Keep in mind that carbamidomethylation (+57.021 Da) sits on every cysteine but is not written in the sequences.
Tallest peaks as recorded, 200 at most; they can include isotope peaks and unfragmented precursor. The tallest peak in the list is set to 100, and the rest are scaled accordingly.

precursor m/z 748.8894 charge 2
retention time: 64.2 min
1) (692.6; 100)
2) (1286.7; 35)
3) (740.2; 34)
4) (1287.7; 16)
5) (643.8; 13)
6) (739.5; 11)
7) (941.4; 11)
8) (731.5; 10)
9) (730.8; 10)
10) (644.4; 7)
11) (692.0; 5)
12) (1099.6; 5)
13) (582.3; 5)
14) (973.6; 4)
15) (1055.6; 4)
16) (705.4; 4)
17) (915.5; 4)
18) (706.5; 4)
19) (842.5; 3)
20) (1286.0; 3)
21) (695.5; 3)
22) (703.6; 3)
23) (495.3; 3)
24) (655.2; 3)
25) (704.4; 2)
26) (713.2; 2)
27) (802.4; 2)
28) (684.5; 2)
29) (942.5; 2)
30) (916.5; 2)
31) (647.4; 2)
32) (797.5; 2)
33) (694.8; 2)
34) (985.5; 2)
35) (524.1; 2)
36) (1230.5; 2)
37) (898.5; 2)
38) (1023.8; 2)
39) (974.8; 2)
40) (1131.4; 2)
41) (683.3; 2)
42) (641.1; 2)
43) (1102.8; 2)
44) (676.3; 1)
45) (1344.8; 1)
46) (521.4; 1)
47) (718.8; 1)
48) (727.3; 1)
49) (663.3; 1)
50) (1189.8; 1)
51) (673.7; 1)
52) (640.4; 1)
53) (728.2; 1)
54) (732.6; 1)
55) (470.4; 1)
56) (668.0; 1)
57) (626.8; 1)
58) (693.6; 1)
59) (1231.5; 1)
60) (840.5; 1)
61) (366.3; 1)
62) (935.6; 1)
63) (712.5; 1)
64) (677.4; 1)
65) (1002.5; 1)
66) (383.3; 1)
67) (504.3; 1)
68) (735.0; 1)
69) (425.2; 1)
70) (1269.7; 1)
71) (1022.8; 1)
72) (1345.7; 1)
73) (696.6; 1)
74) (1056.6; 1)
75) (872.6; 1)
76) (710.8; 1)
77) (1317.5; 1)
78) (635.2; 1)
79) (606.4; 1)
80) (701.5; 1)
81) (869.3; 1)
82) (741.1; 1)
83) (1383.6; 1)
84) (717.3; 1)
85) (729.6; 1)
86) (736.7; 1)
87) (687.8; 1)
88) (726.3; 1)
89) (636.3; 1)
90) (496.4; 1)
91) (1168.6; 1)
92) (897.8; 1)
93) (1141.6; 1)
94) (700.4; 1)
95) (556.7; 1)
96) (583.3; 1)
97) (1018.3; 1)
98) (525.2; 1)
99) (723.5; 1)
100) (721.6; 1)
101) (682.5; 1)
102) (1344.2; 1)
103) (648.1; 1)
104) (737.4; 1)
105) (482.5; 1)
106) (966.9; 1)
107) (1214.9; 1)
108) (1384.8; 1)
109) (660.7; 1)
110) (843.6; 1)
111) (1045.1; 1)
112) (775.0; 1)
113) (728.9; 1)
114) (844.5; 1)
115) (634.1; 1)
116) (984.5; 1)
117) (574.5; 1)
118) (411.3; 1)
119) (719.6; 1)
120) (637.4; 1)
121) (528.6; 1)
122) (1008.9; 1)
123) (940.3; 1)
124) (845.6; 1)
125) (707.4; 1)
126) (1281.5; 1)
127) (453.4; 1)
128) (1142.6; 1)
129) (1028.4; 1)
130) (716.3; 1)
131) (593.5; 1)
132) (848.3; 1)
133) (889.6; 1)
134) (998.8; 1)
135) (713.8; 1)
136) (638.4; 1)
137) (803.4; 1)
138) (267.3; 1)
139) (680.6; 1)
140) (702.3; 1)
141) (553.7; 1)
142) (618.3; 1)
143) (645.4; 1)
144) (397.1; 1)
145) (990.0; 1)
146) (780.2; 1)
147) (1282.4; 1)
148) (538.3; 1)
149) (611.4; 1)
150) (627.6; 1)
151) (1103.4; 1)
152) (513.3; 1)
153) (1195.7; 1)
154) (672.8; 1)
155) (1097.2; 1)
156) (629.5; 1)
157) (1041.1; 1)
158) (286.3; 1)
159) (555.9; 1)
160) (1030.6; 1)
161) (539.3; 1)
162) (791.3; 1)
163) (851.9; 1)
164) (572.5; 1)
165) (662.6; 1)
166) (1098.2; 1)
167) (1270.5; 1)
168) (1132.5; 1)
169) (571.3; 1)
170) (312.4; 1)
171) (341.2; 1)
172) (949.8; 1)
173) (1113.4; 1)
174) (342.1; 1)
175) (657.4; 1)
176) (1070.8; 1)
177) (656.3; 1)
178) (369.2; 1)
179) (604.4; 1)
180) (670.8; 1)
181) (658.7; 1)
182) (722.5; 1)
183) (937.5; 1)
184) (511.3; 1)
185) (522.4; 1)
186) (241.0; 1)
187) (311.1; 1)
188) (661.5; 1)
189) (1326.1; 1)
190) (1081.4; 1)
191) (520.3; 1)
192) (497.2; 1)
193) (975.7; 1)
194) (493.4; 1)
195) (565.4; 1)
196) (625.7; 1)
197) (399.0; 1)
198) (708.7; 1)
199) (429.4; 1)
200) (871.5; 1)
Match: IPPSEMFLSEVNK[Label:13C(6)]
Certainty: 99%
Chemical formula: C61[13C]6H107N15O21S
Monoisotopic mass: 1495.7688 Da
Precursor mass error: -3.0 ppm
Explained intensity: 51%
Backbone bonds with an ion: 7 of 12
Organism: Mus musculus
Order not shown by the fragments: P3-E5, E10-K13
Fragment ions: 495.3 y4 | 496.4 y4 iso1 | 582.3 y5 | 583.3 y5 iso1 | 643.8 y11^2 | 655.2 b6 | 656.3 b6 iso1 | 692.6 y12^2 | 695.5 y6 | 696.6 y6 iso1 | 740.2 precursor-18^2 | 802.4 b7 | 803.4 b7 iso1 | 842.5 y7 | 843.6 y7 iso1 | 915.5 b8 | 916.5 b8 iso1 | 973.6 y8 | 1286.7 y11 | 1287.7 y11 iso1

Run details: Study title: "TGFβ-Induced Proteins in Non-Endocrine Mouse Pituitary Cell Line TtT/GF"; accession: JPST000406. The material is from Mus musculus. The study asks which proteins are induced by TGFβ in the mouse pituitary cell line TtT/GF, which has folliculostellate and pericyte-like properties. SILAC was used: vehicle-treated cells in light medium were mixed with heavy-labelled cells treated with TGFβ or with the TGFβ receptor I inhibitor SB431542, in three experiments, with fractionated samples measured twice. Experimental condition: strain: TtT/GF; material: cultured cells; silac mix: vehicle (light) and SB431542 TGFβ receptor I inhibitor (heavy); fraction: fraction 4. The protease used was trypsin. The instrument used was LTQ Orbitrap. The fragment scans are low resolution (about ±0.5 m/z).